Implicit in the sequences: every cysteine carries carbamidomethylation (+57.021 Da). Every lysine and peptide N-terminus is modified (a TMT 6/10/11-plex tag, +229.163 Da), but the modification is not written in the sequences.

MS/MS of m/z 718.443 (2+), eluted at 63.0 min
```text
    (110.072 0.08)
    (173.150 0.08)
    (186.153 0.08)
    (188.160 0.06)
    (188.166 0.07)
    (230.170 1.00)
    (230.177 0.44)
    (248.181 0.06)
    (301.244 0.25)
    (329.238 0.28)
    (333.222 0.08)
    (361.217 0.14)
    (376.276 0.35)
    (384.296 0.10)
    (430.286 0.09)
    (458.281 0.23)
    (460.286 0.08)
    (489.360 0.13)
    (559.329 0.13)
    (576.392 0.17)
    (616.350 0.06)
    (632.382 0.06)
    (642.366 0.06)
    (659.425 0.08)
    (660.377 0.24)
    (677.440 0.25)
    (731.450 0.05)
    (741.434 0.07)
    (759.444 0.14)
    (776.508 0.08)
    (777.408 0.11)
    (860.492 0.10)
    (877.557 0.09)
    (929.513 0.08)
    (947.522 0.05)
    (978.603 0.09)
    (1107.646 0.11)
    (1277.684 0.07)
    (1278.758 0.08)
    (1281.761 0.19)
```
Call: VETTVTSLK
Posterior probability: 99%
Close rivals: none close
Chemical formula: C58[13C]8H116N12[15N]2O20
Monoisotopic mass: 1434.8699 Da
Backbone bonds with an ion: 8 of 8
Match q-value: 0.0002
From protein: Tumor protein D53 (TPD52L1, Q16890)
Taxon: Homo sapiens
Neutral mass: 1434.871 Da
Order not fixed by the main ion series: none
Fragment annotation:
230.170 → intact tag
301.244 → a_1
329.238 → b_1
376.276 → y_1
430.286 → a_2
458.281 → b_2
489.360 → y_2
559.329 → b_3
576.392 → y_3
632.382 → a_4
642.366 → b_4-18
659.425 → y_4-18
660.377 → b_4
677.440 → y_4
731.450 → a_5
741.434 → b_5-18
759.444 → b_5
776.508 → y_5
860.492 → b_6
877.557 → y_6
929.513 → b_7-18
947.522 → b_7
978.603 → y_7
1107.646 → y_8

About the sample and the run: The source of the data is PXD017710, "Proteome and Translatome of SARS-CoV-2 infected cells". Material from Homo sapiens was analysed. Human cells were infected with SARS-CoV-2 and their proteome and translatome were profiled at 2, 6, 10 and 24 hours after infection. Samples were multiplexed with TMT labelling, with a bridge channel of control sample, and the pooled multiplex was fractionated by high-pH reversed-phase chromatography. Experimental condition: run type: fraction series; material: cells; fraction: 5. The digesting enzyme was trypsin. Instrument: Q Exactive HF, HCD.